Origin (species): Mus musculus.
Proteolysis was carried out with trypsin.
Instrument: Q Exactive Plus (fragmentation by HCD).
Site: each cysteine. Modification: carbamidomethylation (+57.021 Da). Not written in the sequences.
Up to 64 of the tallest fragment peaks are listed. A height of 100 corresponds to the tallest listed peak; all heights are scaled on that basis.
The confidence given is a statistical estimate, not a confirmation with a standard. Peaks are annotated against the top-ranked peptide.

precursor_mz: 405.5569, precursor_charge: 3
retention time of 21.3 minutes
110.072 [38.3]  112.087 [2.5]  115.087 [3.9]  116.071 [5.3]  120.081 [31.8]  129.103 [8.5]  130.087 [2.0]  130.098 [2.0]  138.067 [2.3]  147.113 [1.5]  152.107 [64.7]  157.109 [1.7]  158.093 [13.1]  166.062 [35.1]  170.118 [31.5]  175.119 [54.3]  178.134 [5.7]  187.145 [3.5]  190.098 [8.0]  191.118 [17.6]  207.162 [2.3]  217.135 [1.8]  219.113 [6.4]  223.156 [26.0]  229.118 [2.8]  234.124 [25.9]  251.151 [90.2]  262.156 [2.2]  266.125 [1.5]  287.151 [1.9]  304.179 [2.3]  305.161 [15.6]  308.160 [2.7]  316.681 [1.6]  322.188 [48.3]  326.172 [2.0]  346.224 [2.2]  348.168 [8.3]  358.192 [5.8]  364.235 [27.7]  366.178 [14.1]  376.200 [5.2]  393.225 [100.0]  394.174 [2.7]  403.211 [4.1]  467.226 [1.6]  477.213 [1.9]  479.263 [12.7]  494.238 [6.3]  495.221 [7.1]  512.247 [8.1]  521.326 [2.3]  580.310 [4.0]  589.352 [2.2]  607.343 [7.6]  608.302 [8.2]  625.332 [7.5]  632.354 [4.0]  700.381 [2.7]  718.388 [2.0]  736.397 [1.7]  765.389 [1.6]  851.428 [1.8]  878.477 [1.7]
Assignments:
110.072  immonium H
112.087  immonium R-NH3
120.081  immonium F
157.109  y1-H2O
158.093  y1-NH3
175.119  y1
191.118  internal AF-CO
219.113  internal AF
223.156  a2
229.118  internal LD
251.151  b2
304.179  y4 2+
305.161  y2-NH3
322.188  y2
346.224  b3-H2O
364.235  b3
366.178  internal HLD
376.200  y3-NH3
393.225  y3
403.211  b6-NH3 2+
479.263  b4
495.221  internal HLDE
580.310  a5
608.302  b5
718.388  y5-H2O
736.397  y5
851.428  y6
Proposed peptide: IHLDEK[hydroxyisobutyryl]AFR [good, 90%]
Chemical formula: C55H87N15O16
Calculated mass: 1213.6455 Da
Mass error: +2.8 ppm
Backbone bonds with an ion: 7 of 8
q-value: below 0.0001
Observed mass: 1213.649 Da
Residues whose order the peaks leave open: I1-H2